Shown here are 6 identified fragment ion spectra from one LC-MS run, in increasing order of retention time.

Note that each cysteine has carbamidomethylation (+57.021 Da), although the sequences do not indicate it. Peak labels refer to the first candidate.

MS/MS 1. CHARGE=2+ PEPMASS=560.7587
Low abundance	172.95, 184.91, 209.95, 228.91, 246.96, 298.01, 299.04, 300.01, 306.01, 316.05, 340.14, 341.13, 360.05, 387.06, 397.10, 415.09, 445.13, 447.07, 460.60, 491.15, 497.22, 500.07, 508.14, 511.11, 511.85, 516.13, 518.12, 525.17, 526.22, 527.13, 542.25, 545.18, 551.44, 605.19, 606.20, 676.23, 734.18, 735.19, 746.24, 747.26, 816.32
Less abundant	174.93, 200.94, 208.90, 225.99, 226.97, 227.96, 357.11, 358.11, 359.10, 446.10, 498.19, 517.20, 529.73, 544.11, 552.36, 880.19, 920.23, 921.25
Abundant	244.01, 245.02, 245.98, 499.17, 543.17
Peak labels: y1+ at 174.93; y2+ at 306.01; y4+ at 491.15; y5+ at 605.19; y6+ at 734.18; y8+ at 920.23; y8++ at 460.60; y9++ at 511.11; b2+ at 200.94; b4+ at 387.06; b5+ at 516.13; a2+ at 172.95; a4+ at 359.10; y6+ isotope at 735.19
Peptide matches:
1. VTGEENGQMR - 0.90
Mods: none
Elemental formula: C43H73N15O18S
Calculated monoisotopic mass: 1119.4979 Da
Share of listed intensity explained: 13%
Cleavages seen: 7 of 9
From protein: HTH-type transcriptional regulator MalT (malT, Q8X701)
Protein's organism: Escherichia coli
Precursor neutral mass: 1119.503 Da

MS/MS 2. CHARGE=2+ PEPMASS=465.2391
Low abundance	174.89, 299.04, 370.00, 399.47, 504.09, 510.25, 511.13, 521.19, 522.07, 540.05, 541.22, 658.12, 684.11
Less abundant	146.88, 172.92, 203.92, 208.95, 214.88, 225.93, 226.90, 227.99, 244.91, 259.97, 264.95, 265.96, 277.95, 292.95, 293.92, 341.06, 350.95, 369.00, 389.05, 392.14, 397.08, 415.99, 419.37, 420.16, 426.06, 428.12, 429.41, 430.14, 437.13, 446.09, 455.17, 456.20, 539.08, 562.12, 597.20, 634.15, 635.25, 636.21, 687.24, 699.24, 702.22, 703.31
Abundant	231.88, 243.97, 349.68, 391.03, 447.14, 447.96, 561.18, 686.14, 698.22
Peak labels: y1+ at 146.88; y2+ at 243.97; y3+ at 391.03; y4+ at 504.09; y5+ at 561.18; y6+ at 698.22; y6++ at 349.68; b2+ at 231.88; b3+ at 369.00; b4+ at 426.06; b5+ at 539.08; b6+ at 686.14; b3-H2O+ at 350.95; b5-H2O+ at 521.19; b5-NH3+ at 522.07; a2+ at 203.92; a3+ at 341.06; a5+ at 511.13; a6+ at 658.12; precursor-H2O++ at 456.20; b3+ isotope at 370.00; y3+ isotope at 392.14; b5+ isotope at 540.05; y5+ isotope at 562.12; b6+ isotope at 687.24; y6+ isotope at 699.24
Peptide matches:
1. ACHGLFPK - 0.99
Mods: only the fixed ones
Elemental formula: C42H64N12O10S
Calculated monoisotopic mass: 928.4589 Da
Share of listed intensity explained: 54%
Cleavages seen: 6 of 7
From protein: Uncharacterized protein YbjX (ybjX, P75829)
Protein's organism: Escherichia coli
Precursor neutral mass: 928.464 Da

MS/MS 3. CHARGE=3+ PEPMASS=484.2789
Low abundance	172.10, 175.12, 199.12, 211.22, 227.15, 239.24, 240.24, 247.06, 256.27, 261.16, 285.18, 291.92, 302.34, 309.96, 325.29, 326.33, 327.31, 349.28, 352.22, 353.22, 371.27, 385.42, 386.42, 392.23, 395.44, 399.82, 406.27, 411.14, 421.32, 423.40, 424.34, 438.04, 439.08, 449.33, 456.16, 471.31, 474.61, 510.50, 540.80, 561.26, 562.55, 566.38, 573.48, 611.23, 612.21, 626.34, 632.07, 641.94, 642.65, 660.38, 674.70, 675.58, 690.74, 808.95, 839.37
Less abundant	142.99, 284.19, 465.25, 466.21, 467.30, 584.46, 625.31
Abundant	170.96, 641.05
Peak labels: y3+ at 423.40; y5+ at 625.31; y7+ at 839.37; y10++ at 584.46; y11++ at 641.05; b2+ at 170.96; b3+ at 284.19; b4+ at 371.27; b5-H2O+ at 466.21; a2+ or b3++ at 142.99; y5+ isotope at 626.34
Peptide matches:
1. AVISLKDVDSIYK - 0.99
Mods: none
Elemental formula: C66H111N15O21
Calculated monoisotopic mass: 1449.8079 Da
Share of listed intensity explained: 54%
Cleavages seen: 6 of 12
From protein: CTP synthase (pyrG, P0A7E7)
Protein's organism: Escherichia coli
Precursor neutral mass: 1449.815 Da

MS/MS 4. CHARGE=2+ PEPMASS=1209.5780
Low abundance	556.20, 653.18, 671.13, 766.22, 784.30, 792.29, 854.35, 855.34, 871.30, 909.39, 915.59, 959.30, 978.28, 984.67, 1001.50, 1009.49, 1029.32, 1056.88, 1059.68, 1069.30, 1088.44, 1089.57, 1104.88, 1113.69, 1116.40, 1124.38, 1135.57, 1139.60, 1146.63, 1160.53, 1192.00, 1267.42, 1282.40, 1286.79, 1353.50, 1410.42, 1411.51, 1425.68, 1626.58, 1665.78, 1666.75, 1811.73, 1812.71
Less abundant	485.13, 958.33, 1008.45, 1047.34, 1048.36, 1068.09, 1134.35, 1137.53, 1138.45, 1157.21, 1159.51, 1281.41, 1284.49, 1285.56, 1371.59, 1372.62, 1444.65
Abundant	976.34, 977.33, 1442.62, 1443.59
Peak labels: y8+ at 792.29; y10+ at 976.34; y11+ at 1047.34; y12+ at 1134.35; y13+ at 1281.41; y14+ at 1410.42; y20++ at 1068.09; y21++ at 1124.38; b8+ at 909.39; b9+ at 1008.45; b10+ at 1137.53; b11+ at 1284.49; b12+ at 1371.59; b13+ at 1442.62; b15+ at 1626.58; b17+ at 1811.73; b22++ at 1157.21; y10-H2O+ at 958.33; y11-H2O+ at 1029.32; y12-H2O+ at 1116.40; b12-H2O+ at 1353.50; b13-NH3+ at 1425.68; y10+ isotope at 977.33; b9+ isotope at 1009.49; y11+ isotope at 1048.36; b10+ isotope at 1138.45; y13+ isotope at 1282.40; b11+ isotope at 1285.56; b12+ isotope at 1372.62; y14+ isotope at 1411.51; b13+ isotope at 1443.59; b17+ isotope at 1812.71
Peptide matches:
1. GLLPENERVEFSAPSGQDGEISS - 0.99
Mods: none
Elemental formula: C102H160N28O40
Calculated monoisotopic mass: 2417.1347 Da
Share of listed intensity explained: 80%
Cleavages seen: 11 of 22
From protein: tRNA pseudouridine synthase C (truC, P0AA41)
Protein's organism: Escherichia coli
Precursor neutral mass: 2417.141 Da

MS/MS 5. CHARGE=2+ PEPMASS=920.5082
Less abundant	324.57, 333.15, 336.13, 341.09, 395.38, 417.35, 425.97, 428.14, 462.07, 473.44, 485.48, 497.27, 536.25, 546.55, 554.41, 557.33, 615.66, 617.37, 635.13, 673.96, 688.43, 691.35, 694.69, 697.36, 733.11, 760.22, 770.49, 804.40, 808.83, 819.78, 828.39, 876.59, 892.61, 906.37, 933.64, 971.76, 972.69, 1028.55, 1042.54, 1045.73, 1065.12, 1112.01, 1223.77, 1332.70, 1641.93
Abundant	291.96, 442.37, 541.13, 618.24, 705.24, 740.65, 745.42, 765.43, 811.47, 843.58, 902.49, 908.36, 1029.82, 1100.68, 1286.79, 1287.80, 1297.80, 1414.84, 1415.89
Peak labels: y3+ at 417.35; y4+ at 546.55; y5+ at 617.37; y7+ at 843.58; y9+ at 1029.82; y10+ at 1100.68; y11+ at 1286.79; y13+ at 1414.84; b6+ at 554.41; b7+ at 740.65; b8+ at 811.47; b12+ at 1223.77; y11-H2O++ at 635.13; y11+ isotope at 1287.80; y13+ isotope at 1415.89
Peptide matches:
1. AQLLGAWAGELLAEELR - 0.99
Mods: none
Elemental formula: C83H134N22O25
Calculated monoisotopic mass: 1838.9890 Da
Share of listed intensity explained: 31%
Cleavages seen: 8 of 16
From protein: tRNA modification GTPase MnmE (mnmE, Q8XB41)
Protein's organism: Escherichia coli
Precursor neutral mass: 1839.002 Da

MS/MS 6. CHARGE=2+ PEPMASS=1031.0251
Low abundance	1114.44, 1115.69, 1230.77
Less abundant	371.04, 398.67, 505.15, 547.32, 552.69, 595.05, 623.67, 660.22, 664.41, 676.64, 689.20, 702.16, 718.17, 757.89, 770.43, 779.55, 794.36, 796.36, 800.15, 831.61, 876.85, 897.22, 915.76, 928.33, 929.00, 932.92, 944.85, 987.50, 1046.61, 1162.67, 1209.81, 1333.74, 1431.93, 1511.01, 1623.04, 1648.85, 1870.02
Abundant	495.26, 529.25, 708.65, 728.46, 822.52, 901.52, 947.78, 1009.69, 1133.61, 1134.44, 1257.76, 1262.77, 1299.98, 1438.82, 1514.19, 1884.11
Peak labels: y8+ at 947.78; y9+ at 1133.61; y10+ at 1262.77; y11+ at 1333.74; b6+ at 728.46; b9+ at 1114.44; b12+ at 1438.82; b14+ at 1623.04; y9-H2O+ at 1115.69
Peptide matches:
1. [Gln->pyro-Glu]-QFLEQVAEWPVQALEYK - 0.99
Mods: cyclisation to pyroglutamate on the N-terminus
Elemental formula: C98H141N21O28
Calculated monoisotopic mass: 2060.0255 Da
Share of listed intensity explained: 25%
Cleavages seen: 6 of 16
From protein: Glutarate 2-hydroxylase (glaH, Q8X954)
Protein's organism: Escherichia coli
Precursor neutral mass: 2060.036 Da

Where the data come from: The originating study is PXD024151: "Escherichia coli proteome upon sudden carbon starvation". The origin of the sample is Escherichia coli. Cells lysed in urea/SDS with bead beating, reduced, alkylated, S-trap trypsin digestion, C18 desalting; nano reversed-phase C18 LC, 150 min gradient, LTQ Orbitrap Elite data-dependent top-20 CID. Recorded for this sample: material: cells. Digestion was done with trypsin. Data were collected with CID fragmentation on LTQ Orbitrap Elite. Fragment tolerance: 0.5 m/z.